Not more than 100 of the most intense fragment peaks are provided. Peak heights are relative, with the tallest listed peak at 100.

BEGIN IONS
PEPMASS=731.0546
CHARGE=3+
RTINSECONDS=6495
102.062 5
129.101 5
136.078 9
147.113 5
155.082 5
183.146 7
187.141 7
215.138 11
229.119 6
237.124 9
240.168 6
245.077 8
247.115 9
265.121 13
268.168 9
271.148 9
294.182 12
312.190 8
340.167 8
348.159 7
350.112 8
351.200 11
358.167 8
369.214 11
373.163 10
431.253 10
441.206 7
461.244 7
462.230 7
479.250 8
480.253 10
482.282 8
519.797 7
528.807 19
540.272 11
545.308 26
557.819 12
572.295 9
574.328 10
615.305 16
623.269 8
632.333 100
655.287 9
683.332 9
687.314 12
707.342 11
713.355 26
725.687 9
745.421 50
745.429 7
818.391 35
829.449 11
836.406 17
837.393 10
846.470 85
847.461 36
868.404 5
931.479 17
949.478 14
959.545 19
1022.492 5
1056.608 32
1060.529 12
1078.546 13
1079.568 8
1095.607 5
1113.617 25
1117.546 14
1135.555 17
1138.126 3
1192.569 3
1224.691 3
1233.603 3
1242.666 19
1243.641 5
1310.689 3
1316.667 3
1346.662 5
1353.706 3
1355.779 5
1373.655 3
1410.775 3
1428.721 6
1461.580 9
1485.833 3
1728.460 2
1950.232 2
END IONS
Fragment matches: 147.113 [y1 +K]; 431.253 [y4 +GNL]; 545.308 [y5 +N]; 632.333 [y6 +S]; 745.421 [y7 +I]; 846.470 [y8 +T]; 959.545 [y9 +L]; 1056.608 [y10 +P]; 528.807 [y10²⁺]; 1113.617 [y11 +G]; 1242.666 [y12 +E]; 1355.779 [y13 +I]; 215.138 [b2 +LT]; 479.250 [b4 +YT]; 836.406 [b7 +LDE]; 949.478 [b8 +I]; 1078.546 [b9 +E]; 1135.555 [b10 +G]; 129.101 [y1-H2O]; 615.305 [y6-NH3]; 829.449 [y8-NH3]; 519.797 [y10-H2O²⁺]; 1095.607 [y11-H2O]; 461.244 [b4-H2O]; 574.328 [b5-H2O]; 818.391 [b7-H2O]; 931.479 [b8-H2O]; 1060.529 [b9-H2O]; 1117.546 [b10-H2O]; 1428.721 [b13-H2O]; 187.141 [a2]; 155.082 [internal GP]; 229.119 [internal LD]; 245.077 [internal DE]; 294.182 [internal PLT-H2O]; 312.190 [internal PLT]; 369.214 [internal GPLT]; 136.078 [immonium Y]
Best hit: LTYTLDEIEGPLTISNGNLK
Confidence: 99%
Modifications: none | Theoretical neutral mass: 2190.1420 Da | Share of listed intensity explained: 64% | Bond coverage: 13 of 19 | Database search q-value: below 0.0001 | Observed mass: 2190.142 Da

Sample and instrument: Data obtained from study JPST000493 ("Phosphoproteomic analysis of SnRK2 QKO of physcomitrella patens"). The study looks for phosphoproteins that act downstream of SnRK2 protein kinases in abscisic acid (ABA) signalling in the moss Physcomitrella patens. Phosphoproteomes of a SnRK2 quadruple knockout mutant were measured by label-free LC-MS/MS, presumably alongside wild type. Sample details: organism: Physcomitrella patens. enzyme=trypsin. The mass spectrometer used for acquisition was TripleTOF 5600.